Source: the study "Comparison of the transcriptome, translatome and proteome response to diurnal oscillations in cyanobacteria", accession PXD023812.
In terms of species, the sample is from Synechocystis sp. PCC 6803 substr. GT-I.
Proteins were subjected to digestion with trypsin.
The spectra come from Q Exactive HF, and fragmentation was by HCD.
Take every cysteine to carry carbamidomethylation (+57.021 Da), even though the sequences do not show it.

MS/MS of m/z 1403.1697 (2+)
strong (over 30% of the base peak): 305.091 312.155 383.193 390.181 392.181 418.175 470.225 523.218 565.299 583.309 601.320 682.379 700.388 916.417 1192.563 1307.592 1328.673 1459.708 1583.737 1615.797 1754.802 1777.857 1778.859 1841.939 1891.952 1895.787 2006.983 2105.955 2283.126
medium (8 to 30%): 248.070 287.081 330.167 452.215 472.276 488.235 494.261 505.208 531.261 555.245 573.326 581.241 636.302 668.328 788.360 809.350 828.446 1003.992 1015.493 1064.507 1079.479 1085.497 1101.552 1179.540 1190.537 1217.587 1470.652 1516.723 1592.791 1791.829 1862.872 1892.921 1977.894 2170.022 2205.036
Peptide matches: {"EVTASLVGADAGKEMGVYLDYICSGLS": "very high"}
Mods: only the fixed ones | Precursor mass error: -0.0 ppm | Explained intensity: 64% | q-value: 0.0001 | Source protein: Allophycocyanin beta chain (apcB, Q01952) | Protein's organism: Synechocystis sp. | Measured neutral mass: 2804.325 Da | Stretches of unproven order: E1-T3, A4-S5, G8-A9, G12-E14, C23-S27
Fragment assignments:
y5: 523.218
y6: 636.302
y10: 1190.537
y16: 1791.829
y17: 1862.872
y18: 1977.894
y20: 2105.955
y21: 2205.036
b3: 330.167
b5: 488.235
b6: 601.320
b7: 700.388
b9: 828.446
b14: 1328.673
b15: 1459.708
b16: 1516.723
b17: 1615.797
b18: 1778.859
b19: 1891.952
b20: 2006.983
b20^2: 1003.992
b21: 2170.022
b22: 2283.126
y5-18: 505.208
b3-18: 312.155
b4-18: 383.193
b5-18: 470.225
b6-18: 583.309
b7-18: 682.379
a6: 573.326
int CS: 248.070
int CSG-18: 287.081
int CSG: 305.091
int YLD: 392.181
int ICSG: 418.175
int YLDY: 555.245